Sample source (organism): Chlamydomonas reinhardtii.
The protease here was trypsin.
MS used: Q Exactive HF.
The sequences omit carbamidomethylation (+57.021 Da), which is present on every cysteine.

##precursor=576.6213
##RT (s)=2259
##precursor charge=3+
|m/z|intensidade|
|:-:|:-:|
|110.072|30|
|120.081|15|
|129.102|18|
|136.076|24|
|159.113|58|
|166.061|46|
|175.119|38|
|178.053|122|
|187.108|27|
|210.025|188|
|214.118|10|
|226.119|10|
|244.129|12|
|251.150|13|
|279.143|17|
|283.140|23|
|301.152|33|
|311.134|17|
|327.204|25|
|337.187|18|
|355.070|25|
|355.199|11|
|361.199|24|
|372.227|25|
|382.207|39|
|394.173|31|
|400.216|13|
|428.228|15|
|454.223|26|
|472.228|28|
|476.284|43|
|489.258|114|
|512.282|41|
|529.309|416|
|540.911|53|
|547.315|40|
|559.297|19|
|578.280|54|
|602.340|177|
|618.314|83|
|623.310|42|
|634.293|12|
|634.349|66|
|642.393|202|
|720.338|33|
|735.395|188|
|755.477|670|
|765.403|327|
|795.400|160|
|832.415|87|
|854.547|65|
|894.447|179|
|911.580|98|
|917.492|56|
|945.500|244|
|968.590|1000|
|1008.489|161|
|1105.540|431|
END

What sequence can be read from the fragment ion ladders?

The precursor appears at m/z 576.6213 with charge 3+; its neutral mass is 1726.842 Da.

y-ion ladder, read starting at the C-terminus, from H2O plus a proton (19.018):
y1 175.119: +156.101 = R
y2 361.199: +186.080 = W
y3 489.258: +128.059 = Q
y4 602.340: +113.082 = L/I
y5 765.403: +163.063 = Y
y6 894.447: +129.044 = E
y7 1008.489: +114.042 = N
y8 1105.540: +97.051 = P
Last y -> MH+ (whole peptide): 622.31 = a gap (residues unknown)

Here is the b series, read from the N-terminus and starting from a proton (1.007):
b1 166.061: +165.054 = H with the terminal +27.99
b2 279.143: +113.082 = L/I
b3 394.173: +115.030 = D
b5 623.310: +229.137 = maybe K + T; order not shown

These singly charged ions give only part of the sequence: (+27.99)-HLD[gap 229.137]PNEYLQWR. L stands for leucine or isoleucine, which have the same mass.

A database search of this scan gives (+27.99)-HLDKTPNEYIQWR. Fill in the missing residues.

KT accounts for the 229.137 gap (calc. 229.143).
The peptide's calculated mass is 1726.843 Da.

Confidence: 85%
Ions assigned: 1105.540: y8; 765.403: y5; 894.447: y6; 602.340: y4; 1008.489: y7; 489.258: y3; 166.061: b1; 623.310: b5; 175.119: y1; 394.173: b3; 110.072: imm H; 472.228: y3-NH3; 327.204: internal KTP; 136.076: imm Y; 361.199: y2; 279.143: b2; 428.228: internal IQW; 251.150: a2